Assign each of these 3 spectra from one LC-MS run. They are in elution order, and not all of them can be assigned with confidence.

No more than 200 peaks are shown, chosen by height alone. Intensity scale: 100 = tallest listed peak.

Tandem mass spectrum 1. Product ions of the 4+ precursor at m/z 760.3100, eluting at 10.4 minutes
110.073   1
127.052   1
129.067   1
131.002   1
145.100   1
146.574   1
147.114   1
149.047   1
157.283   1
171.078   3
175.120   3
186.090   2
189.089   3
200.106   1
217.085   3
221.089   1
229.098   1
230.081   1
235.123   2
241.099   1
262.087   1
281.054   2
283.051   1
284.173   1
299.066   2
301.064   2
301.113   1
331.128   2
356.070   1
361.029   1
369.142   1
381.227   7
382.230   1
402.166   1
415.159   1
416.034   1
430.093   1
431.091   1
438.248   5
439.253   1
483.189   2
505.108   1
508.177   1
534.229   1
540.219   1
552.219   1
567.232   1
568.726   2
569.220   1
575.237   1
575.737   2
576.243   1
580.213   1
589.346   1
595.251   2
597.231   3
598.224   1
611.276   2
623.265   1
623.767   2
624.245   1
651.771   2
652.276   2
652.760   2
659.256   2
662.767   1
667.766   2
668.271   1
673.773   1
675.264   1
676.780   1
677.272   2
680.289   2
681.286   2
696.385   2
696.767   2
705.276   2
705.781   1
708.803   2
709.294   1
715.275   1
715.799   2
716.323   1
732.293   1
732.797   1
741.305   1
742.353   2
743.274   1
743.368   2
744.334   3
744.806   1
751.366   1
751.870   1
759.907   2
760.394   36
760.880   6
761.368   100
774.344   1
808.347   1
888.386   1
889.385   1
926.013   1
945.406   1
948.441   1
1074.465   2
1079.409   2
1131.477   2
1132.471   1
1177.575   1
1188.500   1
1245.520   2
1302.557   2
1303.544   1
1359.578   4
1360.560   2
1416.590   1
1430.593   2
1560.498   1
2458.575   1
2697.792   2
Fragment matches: 110.073 -> Imm-H; 147.114 -> y1; 186.090 -> int(GGA); 189.089 -> a2; 200.106 -> int(AGA); 217.085 -> b2; 284.173 -> y2; 331.128 -> b3; 381.227 -> y3; 382.230 -> y3 isotope; 402.166 -> b4; 415.159 -> int(GGE(cam)N); 611.276 -> y5; 623.265 -> y11²⁺; 651.771 -> y12²⁺; 652.276 -> y12²⁺ isotope; 667.766 -> b17-H2O²⁺; 668.271 -> b17-H2O²⁺ isotope; 676.780 -> b17²⁺; 680.289 -> y13²⁺; 708.803 -> y14²⁺; 732.293 -> b19-NH3²⁺; 732.797 -> b19-NH3²⁺ isotope; 774.344 -> y6; 808.347 -> y17²⁺; 888.386 -> y7; 889.385 -> y7 isotope; 1074.465 -> y8; 1131.477 -> y9; 1132.471 -> y9 isotope; 1188.500 -> y10; 1245.520 -> y11; 1302.557 -> y12; 1359.578 -> y13; 1416.590 -> y14
Call: TDNAGDQHGGGGGGGGGAGAAGGGGGGE(cam)NYDDPHK
Confidence in the match: about even, 40%
Other contenders: TDNAGDQH(cam)GGGGGGGGGAGAAGGGGGGENYDDPHK, less likely, 15%; TDNAGD(cam)QHGGGGGGGGGAGAAGGGGGGENYDDPHK, less likely, 15%; anything else, less likely, 30%
The peaks do not settle the modification site.

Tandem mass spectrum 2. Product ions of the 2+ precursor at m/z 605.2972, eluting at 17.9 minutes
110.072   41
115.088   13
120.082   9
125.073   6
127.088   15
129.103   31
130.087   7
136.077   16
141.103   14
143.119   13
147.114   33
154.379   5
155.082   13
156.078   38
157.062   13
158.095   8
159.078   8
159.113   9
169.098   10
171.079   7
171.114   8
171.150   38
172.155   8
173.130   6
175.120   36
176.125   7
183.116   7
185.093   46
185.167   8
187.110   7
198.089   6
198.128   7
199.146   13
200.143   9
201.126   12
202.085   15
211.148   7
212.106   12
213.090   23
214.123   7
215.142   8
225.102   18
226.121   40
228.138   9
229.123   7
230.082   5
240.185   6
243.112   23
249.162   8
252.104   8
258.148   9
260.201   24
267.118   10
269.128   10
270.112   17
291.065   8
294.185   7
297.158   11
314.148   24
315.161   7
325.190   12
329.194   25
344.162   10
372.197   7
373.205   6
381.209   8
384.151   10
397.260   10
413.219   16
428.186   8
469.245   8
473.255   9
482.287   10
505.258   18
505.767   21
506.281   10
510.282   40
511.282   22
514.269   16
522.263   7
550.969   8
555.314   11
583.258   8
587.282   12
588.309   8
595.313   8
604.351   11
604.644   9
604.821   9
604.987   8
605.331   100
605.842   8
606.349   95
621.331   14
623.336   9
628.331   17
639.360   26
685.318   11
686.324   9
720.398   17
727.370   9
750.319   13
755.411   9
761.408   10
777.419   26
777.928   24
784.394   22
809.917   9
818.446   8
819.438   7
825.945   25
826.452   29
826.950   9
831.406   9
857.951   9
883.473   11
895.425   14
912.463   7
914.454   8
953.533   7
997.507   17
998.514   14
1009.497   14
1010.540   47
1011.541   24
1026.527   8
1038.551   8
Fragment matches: 110.072 -> Imm-H; 156.078 -> y1; 185.093 -> a2; 212.106 -> int(PGG); 213.090 -> b2; 225.102 -> y2-H2O; 243.112 -> y2; 252.104 -> b3-H2O; 258.148 -> int(VAS); 269.128 -> int(PGGG); 270.112 -> b3; 314.148 -> y3; 384.151 -> b5; 413.219 -> y4; 514.269 -> y5; 583.258 -> b8; 755.411 -> y8; 826.452 -> y9; 883.473 -> y10; 997.507 -> y12; 998.514 -> y12 isotope
Call: DPGGGAGAITVASH
Confidence in the match: almost certain, 99%
Chemical formula: C50H80N16O19
Cleavage: one end was not made by the enzyme

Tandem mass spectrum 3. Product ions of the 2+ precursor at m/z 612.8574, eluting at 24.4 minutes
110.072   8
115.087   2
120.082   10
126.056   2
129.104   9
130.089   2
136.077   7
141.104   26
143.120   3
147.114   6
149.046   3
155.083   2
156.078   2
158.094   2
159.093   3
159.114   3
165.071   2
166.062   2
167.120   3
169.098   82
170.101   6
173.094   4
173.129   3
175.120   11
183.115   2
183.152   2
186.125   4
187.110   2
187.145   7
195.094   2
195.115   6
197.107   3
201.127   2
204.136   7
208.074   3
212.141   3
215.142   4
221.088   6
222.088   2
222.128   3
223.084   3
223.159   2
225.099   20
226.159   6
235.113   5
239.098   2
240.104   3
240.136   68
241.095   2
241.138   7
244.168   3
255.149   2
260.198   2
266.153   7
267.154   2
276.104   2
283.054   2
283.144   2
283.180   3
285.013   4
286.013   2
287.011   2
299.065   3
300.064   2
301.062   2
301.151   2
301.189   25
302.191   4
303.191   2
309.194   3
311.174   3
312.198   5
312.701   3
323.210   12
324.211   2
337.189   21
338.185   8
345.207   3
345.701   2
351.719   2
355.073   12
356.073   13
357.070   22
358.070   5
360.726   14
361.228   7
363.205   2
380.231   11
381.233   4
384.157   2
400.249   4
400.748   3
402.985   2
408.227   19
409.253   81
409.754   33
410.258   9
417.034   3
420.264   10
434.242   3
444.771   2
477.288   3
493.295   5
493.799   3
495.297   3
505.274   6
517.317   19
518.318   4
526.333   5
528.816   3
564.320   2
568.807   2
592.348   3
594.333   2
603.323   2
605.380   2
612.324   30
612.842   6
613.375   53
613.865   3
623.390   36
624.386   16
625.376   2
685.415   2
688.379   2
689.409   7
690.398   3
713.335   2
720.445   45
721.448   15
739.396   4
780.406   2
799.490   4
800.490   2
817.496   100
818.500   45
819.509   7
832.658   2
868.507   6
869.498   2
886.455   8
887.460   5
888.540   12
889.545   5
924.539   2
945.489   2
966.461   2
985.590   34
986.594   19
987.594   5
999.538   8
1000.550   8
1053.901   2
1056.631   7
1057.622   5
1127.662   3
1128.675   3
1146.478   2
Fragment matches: 129.104 -> y1-H2O; 130.089 -> y1-NH3; 141.104 -> a2; 147.114 -> y1; 155.083 -> int(PG); 167.120 -> int(PP-CO); 169.098 -> b2; 170.101 -> b2 isotope; 186.125 -> y2-H2O; 187.110 -> y2-NH3; 195.115 -> int(PP); 204.136 -> y2; 212.141 -> a3; 222.128 -> b3-H2O; 240.136 -> b3; 241.138 -> b3 isotope; 266.153 -> int(PAP); 267.154 -> int(PAP) isotope; 283.180 -> y3-H2O; 301.189 -> y3; 302.191 -> y3 isotope; 309.194 -> a4; 311.174 -> int(AAPA); 312.198 -> y6²⁺; 312.701 -> y6²⁺ isotope; 323.210 -> int(PPK); 324.211 -> int(PPK) isotope; 337.189 -> b4; 360.726 -> y7²⁺; 361.228 -> y7²⁺ isotope; 363.205 -> int(PAPP); 380.231 -> a5; 381.233 -> a5 isotope; 408.227 -> b5; 409.253 -> y8²⁺; 409.754 -> y8²⁺ isotope; 410.258 -> y8²⁺ 2nd isotope; 420.264 -> int(PPPK); 444.771 -> y9²⁺; 477.288 -> a6; 493.295 -> y10²⁺; 493.799 -> y10²⁺ isotope; 505.274 -> b6; 517.317 -> int(PPPPK); 518.318 -> int(PPPPK) isotope; 526.333 -> y5; 528.816 -> y11²⁺; 623.390 -> y6; 720.445 -> y7; 721.448 -> y7 isotope; 817.496 -> y8; 818.500 -> y8 isotope; 819.509 -> y8 2nd isotope; 888.540 -> y9; 889.545 -> y9 isotope; 924.539 -> b10; 985.590 -> y10; 986.594 -> y10 isotope; 987.594 -> y10 2nd isotope; 1056.631 -> y11; 1127.662 -> y12; 1128.675 -> y12 isotope
Call: PAAPAPPPPKPGK
Confidence in the match: almost certain, 99%
Chemical formula: C58H93N15O14
Cleavage: one end was not made by the enzyme

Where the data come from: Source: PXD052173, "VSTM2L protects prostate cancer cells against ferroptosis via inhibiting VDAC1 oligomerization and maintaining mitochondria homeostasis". The sample originates from Homo sapiens. Peptides were produced with trypsin as the protease. Fragment spectra were generated by HCD and measured on Q Exactive HF.